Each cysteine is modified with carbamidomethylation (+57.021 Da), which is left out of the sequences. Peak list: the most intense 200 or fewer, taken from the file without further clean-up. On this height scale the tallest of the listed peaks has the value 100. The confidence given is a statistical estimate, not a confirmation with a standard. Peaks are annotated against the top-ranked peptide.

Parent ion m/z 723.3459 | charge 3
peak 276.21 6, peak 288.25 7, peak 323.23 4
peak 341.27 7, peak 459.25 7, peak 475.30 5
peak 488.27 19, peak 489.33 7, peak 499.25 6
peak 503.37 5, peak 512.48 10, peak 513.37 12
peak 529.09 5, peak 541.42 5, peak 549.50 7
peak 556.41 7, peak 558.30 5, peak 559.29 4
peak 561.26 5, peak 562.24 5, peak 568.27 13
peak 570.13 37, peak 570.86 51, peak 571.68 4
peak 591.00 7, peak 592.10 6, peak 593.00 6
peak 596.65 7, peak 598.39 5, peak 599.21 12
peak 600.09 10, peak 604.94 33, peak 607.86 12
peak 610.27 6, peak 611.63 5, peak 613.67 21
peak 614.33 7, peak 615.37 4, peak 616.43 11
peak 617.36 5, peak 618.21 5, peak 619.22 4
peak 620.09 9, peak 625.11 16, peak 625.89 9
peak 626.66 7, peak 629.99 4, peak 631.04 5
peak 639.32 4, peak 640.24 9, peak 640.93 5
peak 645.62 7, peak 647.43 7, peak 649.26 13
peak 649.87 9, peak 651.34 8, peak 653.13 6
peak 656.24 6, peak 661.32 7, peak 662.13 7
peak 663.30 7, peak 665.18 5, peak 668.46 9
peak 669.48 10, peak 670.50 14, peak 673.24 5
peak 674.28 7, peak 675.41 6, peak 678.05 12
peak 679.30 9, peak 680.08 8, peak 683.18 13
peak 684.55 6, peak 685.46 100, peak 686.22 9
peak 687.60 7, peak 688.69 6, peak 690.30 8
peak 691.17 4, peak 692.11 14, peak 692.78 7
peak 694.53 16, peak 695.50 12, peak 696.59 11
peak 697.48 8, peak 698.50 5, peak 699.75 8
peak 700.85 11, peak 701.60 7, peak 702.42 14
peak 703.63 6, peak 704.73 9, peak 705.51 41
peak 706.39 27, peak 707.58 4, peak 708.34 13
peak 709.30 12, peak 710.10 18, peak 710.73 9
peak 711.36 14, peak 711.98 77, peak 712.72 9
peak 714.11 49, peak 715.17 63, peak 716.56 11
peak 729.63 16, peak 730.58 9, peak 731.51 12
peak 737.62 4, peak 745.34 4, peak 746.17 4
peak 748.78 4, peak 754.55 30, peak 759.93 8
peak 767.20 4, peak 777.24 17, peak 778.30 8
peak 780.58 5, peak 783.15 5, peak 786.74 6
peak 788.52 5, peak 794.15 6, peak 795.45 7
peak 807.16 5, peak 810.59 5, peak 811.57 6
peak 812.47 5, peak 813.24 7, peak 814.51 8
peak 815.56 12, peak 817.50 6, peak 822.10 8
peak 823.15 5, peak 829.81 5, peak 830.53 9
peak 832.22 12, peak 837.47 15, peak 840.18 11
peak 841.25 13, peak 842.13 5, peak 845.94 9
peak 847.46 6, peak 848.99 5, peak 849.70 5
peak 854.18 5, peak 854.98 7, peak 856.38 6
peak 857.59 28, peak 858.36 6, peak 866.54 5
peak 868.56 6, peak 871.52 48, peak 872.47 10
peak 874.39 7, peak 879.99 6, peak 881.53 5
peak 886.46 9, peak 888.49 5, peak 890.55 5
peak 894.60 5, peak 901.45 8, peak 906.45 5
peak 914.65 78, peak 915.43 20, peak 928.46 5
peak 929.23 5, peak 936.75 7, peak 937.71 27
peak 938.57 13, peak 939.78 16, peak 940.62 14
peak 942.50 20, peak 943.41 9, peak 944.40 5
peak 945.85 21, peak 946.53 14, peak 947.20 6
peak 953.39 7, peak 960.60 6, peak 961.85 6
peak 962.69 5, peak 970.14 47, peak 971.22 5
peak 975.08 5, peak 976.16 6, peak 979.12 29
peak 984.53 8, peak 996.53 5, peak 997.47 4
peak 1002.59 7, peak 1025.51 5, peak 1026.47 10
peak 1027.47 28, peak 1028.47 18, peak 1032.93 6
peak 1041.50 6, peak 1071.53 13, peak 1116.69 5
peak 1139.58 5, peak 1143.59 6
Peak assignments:
- y4, 488.27
- y5, 616.43
- y6, 715.17
- y7, 814.51
- y8, 871.52
- y9, 942.50
- y10, 1071.53
- y11++, 604.94
- y12++, 670.50
- y15++, 857.59
- y16++, 914.65
- y17++, 979.12
- y18++, 1027.47
- y18+++, 685.46
- b10++, 613.67
- b11++, 649.26
- b12++, 678.05
- b17++, 945.85
- y14++ or b14++, 777.24
- y4 M+1, 489.33
- y5 M+1, 617.36
- y8 M+1, 872.47
- y9 M+1, 943.41
Candidates: {"NPENCITMHEAGVVQPLMK": "99%"}
PTMs: only the fixed ones
Explained intensity: 27%
Cleavages seen: 14 of 18
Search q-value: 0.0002
Order not fixed by the main ion series: C5-T7, P16-L17, M18-K19

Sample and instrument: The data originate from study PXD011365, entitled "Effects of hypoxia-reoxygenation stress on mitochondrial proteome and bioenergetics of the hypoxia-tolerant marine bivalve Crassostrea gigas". The sample analysed here came from Magallana gigas. Sample details: material: gill mitochondria; extract: phosphoprotein-enriched mitochondrial proteins. The digest was prepared with trypsin. Ions fragmented via CID. Low-resolution MS/MS; allow 0.5 m/z on fragment masses.